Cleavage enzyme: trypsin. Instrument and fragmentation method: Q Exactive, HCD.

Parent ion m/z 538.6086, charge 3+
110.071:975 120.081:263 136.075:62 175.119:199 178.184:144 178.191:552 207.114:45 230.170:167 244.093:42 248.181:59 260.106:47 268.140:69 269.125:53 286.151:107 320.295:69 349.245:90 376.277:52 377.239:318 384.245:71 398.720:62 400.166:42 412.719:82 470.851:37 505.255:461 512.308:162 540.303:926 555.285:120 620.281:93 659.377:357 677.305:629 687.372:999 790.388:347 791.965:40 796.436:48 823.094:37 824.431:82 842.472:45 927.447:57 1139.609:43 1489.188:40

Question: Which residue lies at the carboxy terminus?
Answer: Arginine (R)

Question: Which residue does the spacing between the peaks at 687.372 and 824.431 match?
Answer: Gap: 137.059 | Match: histidine (H) | Residue mass: 137.059

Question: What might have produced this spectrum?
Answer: (+229.16)-FYFHLGDAMQR
Match probability: 99%

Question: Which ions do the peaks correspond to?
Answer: 110.071 imm(H), 120.081 imm(F), 136.075 imm(Y), 175.119 y1, 230.170 cleaved tag, 244.093 int. GDA, 260.106 int. MQ, 286.151 y2-NH3, 349.245 a1, 377.239 b1, 412.719 b4++, 505.255 y4, 512.308 a2, 540.303 b2, 555.285 b7++, 620.281 y5, 659.377 a3, 677.305 y6, 687.372 b3, 790.388 y7, 796.436 a4, 824.431 b4, 927.447 y8

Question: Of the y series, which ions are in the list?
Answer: y1, y4, y5, y6, y7 and y8.

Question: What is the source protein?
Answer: Aspartyl/asparaginyl beta-hydroxylase (ASPH, Q12797), residues 527 to 537.

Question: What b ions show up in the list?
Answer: b1, b2, b3, b4 and b7.